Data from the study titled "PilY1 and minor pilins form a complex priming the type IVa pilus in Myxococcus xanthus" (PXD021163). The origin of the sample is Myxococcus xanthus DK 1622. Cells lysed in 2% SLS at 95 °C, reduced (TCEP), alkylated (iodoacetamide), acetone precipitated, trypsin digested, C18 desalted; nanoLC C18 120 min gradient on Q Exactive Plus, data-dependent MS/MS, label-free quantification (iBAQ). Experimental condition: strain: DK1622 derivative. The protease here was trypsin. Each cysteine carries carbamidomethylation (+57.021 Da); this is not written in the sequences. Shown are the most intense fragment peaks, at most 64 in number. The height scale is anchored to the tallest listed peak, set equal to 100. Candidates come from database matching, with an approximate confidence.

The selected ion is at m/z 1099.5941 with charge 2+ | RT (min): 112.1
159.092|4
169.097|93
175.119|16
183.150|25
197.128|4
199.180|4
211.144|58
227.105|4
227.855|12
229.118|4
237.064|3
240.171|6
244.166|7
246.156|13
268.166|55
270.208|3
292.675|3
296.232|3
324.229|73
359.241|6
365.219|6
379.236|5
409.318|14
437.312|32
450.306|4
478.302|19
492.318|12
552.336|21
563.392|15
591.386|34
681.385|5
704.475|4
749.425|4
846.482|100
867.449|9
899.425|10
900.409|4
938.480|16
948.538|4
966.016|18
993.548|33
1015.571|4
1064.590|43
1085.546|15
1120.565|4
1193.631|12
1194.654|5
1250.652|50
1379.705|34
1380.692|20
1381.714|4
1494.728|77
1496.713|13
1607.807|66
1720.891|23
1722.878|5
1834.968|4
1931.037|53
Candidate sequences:
#1 PAVPLLIDEGEAFPGSFVIAR - near certain
Error: -2.1 ppm; Share of listed intensity explained: 85%; From protein: GST N-terminal domain-containing protein (MXAN_6790, Q1CXG6); Residues: 63-83; Protein's organism: Myxococcus xanthus; Measured neutral mass: 2197.174 Da
Peak identities:
  846.482 y8
  169.097 b2
  1494.728 y14
  324.229 int. PLL
  1607.807 y15
  211.144 int. PL
  268.166 b3
  1931.037 y18
  1250.652 y12
  1064.590 y10
  591.386 b6
  1379.705 y13
  993.548 y9
  437.312 int. PLLI
  183.150 int. PL-CO
  1720.891 y16
  552.336 int. PLLID
  478.302 b5
  966.016 y18 2+
  175.119 y1
  563.392 a6
  246.156 y2
  1193.631 y11
  359.241 y3
  365.219 b4
  240.171 a3
  1722.878 b17-H2O
  681.385 int. PLLIDE
  948.538 b9
  450.306 a5
  749.425 y7
  704.475 b7
  197.128 int. VP
  229.118 int. ID